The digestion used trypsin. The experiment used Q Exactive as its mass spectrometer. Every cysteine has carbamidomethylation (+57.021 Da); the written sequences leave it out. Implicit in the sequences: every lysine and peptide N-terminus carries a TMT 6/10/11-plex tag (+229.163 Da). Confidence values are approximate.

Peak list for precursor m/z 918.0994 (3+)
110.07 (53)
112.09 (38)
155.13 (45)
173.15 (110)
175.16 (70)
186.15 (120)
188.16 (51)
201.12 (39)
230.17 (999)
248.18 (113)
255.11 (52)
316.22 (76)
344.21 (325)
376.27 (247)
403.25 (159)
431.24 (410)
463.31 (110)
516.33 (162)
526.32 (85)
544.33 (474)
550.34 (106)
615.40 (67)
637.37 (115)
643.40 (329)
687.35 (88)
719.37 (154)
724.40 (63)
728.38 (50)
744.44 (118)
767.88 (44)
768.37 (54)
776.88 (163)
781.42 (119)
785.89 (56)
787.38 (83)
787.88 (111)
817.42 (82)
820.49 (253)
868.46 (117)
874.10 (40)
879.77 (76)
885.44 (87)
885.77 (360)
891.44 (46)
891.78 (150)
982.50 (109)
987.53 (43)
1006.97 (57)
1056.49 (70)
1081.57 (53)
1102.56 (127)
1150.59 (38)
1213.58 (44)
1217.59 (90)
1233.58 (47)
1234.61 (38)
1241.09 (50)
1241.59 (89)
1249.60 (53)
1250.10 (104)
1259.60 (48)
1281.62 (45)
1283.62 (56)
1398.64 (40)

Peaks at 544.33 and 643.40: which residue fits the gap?
Delta = 99.07; match: valine (V) (residue mass 99.07).

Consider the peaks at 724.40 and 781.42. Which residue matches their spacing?
The interval measures 57.02 and matches glycine (G), residue mass 57.02.

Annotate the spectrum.
tag ion at 230.17, b3 at 544.33, b2 at 431.24, b4 at 643.40, b1 at 344.21, y1 at 376.27, y13-H3PO4^2+ at 776.88, a3 at 516.33, a2 at 403.25, y12-H3PO4^2+ at 719.37, b9 at 1102.56, y6 at 781.42, b5 at 744.44, y7 at 868.46, y4 at 637.37, b13-H3PO4^2+ isotope at 787.88, y2 at 463.31, y8 at 982.50, y3 at 550.34, b10 at 1217.59, b11^2+ at 687.35, prec-H3PO4^3+ at 885.44, b3-H2O at 526.32, b13-H3PO4^2+ at 787.38, a1 at 316.22, a4 at 615.40, y5 at 724.40, y9 at 1081.57, y11-H3PO4 at 1281.62, b8 at 987.53, internal-SL at 201.12, imm. R-NH3 at 112.09, y10-H3PO4 at 1150.59

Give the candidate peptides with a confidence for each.
NSLVTGGEDDRMS[Phospho]VNSGSSSSK (prob. 99%)

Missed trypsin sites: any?
1, after R11.

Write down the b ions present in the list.
b1, b2, b3, b4, b5, b8, b9, b10 and b11.

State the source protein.
Cohesin subunit SA-1 (STAG1, Q8WVM7), residues 1050 to 1071.